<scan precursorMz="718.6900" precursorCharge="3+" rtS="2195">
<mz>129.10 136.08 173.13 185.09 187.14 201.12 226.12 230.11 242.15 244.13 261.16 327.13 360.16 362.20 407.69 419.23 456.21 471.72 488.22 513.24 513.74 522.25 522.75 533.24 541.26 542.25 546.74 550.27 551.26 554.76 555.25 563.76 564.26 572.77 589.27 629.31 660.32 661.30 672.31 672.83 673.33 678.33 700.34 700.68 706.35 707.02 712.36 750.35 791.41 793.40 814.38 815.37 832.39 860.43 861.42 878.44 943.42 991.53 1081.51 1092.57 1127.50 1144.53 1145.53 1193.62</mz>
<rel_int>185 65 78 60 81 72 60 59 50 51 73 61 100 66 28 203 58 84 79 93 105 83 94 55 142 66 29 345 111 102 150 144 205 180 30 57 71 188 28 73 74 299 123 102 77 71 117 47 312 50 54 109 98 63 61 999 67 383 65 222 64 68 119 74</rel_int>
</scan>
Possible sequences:
1. QTDKPFDQTTISLQMGTNK with an M+1 precursor	very likely, 90%
Modified residues: none
Monoisotopic mass: 2152.0470 Da
Share of listed intensity explained: 75%
Cleavages seen: 12 of 18
Protein match: Calponin-3 (CNN3, Q15417)
Residues: 194-212
Species: Homo sapiens
Neutral mass: 2153.048 Da (M+1 peak)
Assigned peaks: {"y(8)": 878.44, "y(9)": 991.53, "y(5)": 550.27, "y(7)": 791.41, "y(6)": 678.33, "y(10)": 1092.57, "y(4)": 419.23, "y(6)-17": 661.30, "y(1)-18": 129.10, "b(10)-18^2": 572.77, "b(6)-17": 700.34, "b(10)-18 13C": 1145.53, "prec-18^3": 712.36, "b(7)-17": 815.37, "int(PFD)": 360.16, "b(7)": 832.39, "b(9)-18^2 13C": 522.75, "b(8)-18^2": 471.72, "b(9)-18^2": 522.25, "int(PFDQ)": 488.22, "int(IS-28)": 173.13, "b(12)-17^2": 673.33, "y(11)": 1193.62, "y(2)": 261.16, "b(12)-18^2": 672.83, "int(IS)": 201.12, "y(6)-18": 660.32, "b(10)-18": 1144.53, "b(8)-17": 943.42, "y(3)": 362.20, "y(8)-18": 860.43, "b(3)-18": 327.13, "y(8)-17": 861.42, "b(2)": 230.11, "b(4)-17": 456.21, "b(11)-18^2": 629.31, "y(5)-17": 533.24, "b(7)-18": 814.38, "y(2)-17": 244.13, "b(14)-18^2": 793.40, "int(LQ)": 242.15, "int(PFDQT)": 589.27, "b(7)-18^2": 407.69}

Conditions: Sample origin: Homo sapiens. Ion dissociation was performed by HCD.